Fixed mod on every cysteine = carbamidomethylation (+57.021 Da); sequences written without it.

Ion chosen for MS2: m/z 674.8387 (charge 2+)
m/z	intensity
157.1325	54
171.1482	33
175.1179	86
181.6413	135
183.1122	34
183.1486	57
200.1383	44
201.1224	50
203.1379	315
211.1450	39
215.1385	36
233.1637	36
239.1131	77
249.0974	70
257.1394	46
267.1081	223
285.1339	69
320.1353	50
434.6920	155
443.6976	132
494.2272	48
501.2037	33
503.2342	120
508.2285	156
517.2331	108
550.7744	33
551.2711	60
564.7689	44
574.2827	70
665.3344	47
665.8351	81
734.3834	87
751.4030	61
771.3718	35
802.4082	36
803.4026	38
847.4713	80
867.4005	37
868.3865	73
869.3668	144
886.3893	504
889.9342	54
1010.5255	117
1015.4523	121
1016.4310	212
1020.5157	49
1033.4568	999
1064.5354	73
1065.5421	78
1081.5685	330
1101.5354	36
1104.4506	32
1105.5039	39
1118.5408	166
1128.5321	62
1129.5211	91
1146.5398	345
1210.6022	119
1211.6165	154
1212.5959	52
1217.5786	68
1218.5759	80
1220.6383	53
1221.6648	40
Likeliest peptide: QVEREEDFIAL, 99%
Mods: none; Molecular formula: C59H93N15O21; Bonds covered: 4 of 10; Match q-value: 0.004; Measured neutral mass: 1347.663 Da; Specificity: one end was not made by the enzyme; Stretches of unproven order: Q1-D7
Fragment matches:
157.1325	54	?
171.1482	33	?
175.1179	86	?
181.6413	135	?
183.1122	34	?
183.1486	57	?
200.1383	44	a2
201.1224	50	?
203.1379	315	y2
211.1450	39	?
215.1385	36	?
233.1637	36	?
239.1131	77	?
249.0974	70	?
257.1394	46	?
267.1081	223	?
285.1339	69	?
320.1353	50	?
434.6920	155	b7-H2O++
443.6976	132	b7++
494.2272	48	?
501.2037	33	?
503.2342	120	?
508.2285	156	b8-H2O++
517.2331	108	b8++
550.7744	33	?
551.2711	60	?
564.7689	44	b9-H2O++
574.2827	70	?
665.3344	47	?
665.8351	81	precursor-H2O++
734.3834	87	?
751.4030	61	?
771.3718	35	?
802.4082	36	?
803.4026	38	?
847.4713	80	?
867.4005	37	?
868.3865	73	b7-H2O
869.3668	144	b7-NH3
886.3893	504	b7
889.9342	54	?
1010.5255	117	?
1015.4523	121	b8-H2O
1016.4310	212	b8-NH3
1020.5157	49	?
1033.4568	999	b8
1064.5354	73	?
1065.5421	78	?
1081.5685	330	?
1101.5354	36	?
1104.4506	32	?
1105.5039	39	?
1118.5408	166	a9
1128.5321	62	b9-H2O
1129.5211	91	b9-NH3
1146.5398	345	b9
1210.6022	119	?
1211.6165	154	?
1212.5959	52	?
1217.5786	68	b10
1218.5759	80	b10 isotope
1220.6383	53	?
1221.6648	40	?

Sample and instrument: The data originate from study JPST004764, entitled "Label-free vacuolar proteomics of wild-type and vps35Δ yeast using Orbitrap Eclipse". Sampled organism(s): Saccharomyces cerevisiae. Experimental condition: strain: BY4741; material: isolated vacuoles; genotype: vps35 deletion; time: stationary phase. Digestion: trypsin. Spectra were acquired by HCD fragmentation; the instrument was Orbitrap Eclipse.